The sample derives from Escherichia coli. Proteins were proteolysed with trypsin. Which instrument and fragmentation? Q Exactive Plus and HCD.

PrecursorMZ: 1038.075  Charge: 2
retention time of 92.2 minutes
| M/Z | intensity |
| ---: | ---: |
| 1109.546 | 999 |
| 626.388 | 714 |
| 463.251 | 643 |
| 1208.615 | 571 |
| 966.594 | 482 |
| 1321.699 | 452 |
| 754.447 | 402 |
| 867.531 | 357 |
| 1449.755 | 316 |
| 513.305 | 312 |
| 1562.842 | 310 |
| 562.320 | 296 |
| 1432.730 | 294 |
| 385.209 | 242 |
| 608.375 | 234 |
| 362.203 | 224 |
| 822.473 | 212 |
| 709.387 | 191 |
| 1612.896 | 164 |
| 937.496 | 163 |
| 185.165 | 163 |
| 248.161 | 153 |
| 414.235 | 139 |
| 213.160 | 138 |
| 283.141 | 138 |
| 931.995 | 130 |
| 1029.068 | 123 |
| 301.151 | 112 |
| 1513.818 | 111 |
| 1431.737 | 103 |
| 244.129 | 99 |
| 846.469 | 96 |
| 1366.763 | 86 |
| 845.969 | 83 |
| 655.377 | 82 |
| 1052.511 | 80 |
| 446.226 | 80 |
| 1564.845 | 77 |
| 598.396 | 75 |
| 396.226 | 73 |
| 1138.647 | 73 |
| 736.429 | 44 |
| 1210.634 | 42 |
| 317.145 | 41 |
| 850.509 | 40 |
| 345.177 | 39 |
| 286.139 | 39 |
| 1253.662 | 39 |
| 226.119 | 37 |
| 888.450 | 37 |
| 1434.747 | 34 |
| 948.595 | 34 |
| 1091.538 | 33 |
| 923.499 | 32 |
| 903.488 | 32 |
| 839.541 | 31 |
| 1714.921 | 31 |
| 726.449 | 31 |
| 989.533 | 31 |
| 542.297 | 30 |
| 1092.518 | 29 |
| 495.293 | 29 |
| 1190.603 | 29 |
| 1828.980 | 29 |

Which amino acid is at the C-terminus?
Lysine, K.

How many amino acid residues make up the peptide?
Residues: 19.

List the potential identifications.
VLGDKIQLVGDDLFVTNTK
Confidence in the match: firm, 99%

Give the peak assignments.
185.165: a2+ | 213.160: b2+ | 244.129: int. DK | 248.161: y2+ | 286.139: int. LGD | 301.151: int. GDK | 317.145: int. TNT | 345.177: y3-NH3+ | 362.203: y3+ | 385.209: b4+ | 414.235: int. LGDK | 446.226: y4-NH3+ | 463.251: y4+ | 495.293: b5-H2O+ | 513.305: b5+ | 562.320: y5+ | 598.396: a6+ | 608.375: b6-H2O+ | 626.388: b6+ | 709.387: y6+ | 726.449: a7+ | 736.429: b7-H2O+ | 754.447: b7+ | 822.473: y7+ | 845.969: y15++ | 846.469: y15++ iso1 | 850.509: b8-NH3+ | 867.531: b8+ | 903.488: y16++ | 931.995: y17++ | 937.496: y8+ | 948.595: b9-H2O+ | 966.594: b9+ | 1029.068: prec-H2O++ | 1091.538: y10-H2O+ | 1092.518: y10-NH3+ | 1109.546: y10+ | 1138.647: b11+ | 1190.603: y11-H2O+ | 1208.615: y11+ | 1253.662: b12+ | 1321.699: y12+ | 1366.763: b13+ | 1431.737: y13-H2O+ | 1432.730: y13-NH3+ | 1449.755: y13+ | 1513.818: b14+ | 1562.842: y14+ | 1612.896: b15+